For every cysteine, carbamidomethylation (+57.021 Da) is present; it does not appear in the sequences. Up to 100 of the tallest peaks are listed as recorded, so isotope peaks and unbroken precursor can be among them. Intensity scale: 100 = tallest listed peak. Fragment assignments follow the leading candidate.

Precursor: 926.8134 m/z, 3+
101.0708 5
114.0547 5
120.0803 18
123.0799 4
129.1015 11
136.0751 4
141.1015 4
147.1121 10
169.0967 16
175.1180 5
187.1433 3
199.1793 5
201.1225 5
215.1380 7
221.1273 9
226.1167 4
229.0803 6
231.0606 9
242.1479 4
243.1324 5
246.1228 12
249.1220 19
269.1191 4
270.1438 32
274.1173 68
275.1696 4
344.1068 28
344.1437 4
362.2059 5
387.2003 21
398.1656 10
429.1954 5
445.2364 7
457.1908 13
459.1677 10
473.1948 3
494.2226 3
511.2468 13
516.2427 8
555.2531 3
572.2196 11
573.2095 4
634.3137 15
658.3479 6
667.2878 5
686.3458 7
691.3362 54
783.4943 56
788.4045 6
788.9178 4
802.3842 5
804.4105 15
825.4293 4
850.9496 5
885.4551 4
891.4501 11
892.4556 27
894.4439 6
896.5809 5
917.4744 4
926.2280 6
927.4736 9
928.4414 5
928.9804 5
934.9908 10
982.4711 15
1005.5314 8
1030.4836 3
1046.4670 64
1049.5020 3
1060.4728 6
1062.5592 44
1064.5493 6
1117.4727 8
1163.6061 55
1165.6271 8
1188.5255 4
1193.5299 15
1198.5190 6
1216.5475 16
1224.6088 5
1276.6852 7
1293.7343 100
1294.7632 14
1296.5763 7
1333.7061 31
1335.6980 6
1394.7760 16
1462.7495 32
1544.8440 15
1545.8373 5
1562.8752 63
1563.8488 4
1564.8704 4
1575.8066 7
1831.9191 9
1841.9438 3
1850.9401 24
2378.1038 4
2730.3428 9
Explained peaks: 120.0803 (imm F); 129.1015 (y1-18); 147.1121 (y1); 221.1273 (a2); 249.1220 (b2); 270.1438 (int PAT); 362.2059 (b3); 398.1656 (int PGNE); 445.2364 (b4-18); 511.2468 (int PGNEI); 783.4943 (y7); 896.5809 (y8); 1060.4728 (b9); 1117.4727 (b10); 1216.5475 (b11); 1293.7343 (y12); 1394.7760 (y13); 1544.8440 (y15-18); 1545.8373 (y15-18 iso1); 1562.8752 (y15)
Rank 1: TFITSDFM(ox)TGVPATPGNEIPVEVVLK
How sure: probable
Mods: oxidation on M8; Calculated monoisotopic mass: 2777.4197 Da; Backbone bonds with an ion: 10 of 25; Source protein: GMP synthase [glutamine-hydrolyzing] (Gmps, Q3THK7); Residues: 639-664; Neutral mass: 2777.418 Da; Order not shown by the fragments: T1-F2, T4-T9, P12-A13, P15-E18, P20-L25

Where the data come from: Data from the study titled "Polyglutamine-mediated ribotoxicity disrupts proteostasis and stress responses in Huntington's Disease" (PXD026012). Species in the dataset: Homo sapiens and Mus musculus. The study asks how polyglutamine-expanded huntingtin disrupts translation, leading to ribosome pausing, collisions and eIF5A depletion in Huntington's disease models. Proteomics was done on isolated polysomes, including RNase-digested polysomes, and on detergent-resistant aggregate fractions from HD mouse brain and cultured cells. Experimental condition: method: HCD, Orbitrap MS/MS peak list (MaxQuant). The digestion used trypsin. Fragment m/z values are singly charged equivalents where a charge could be assigned, and as recorded otherwise.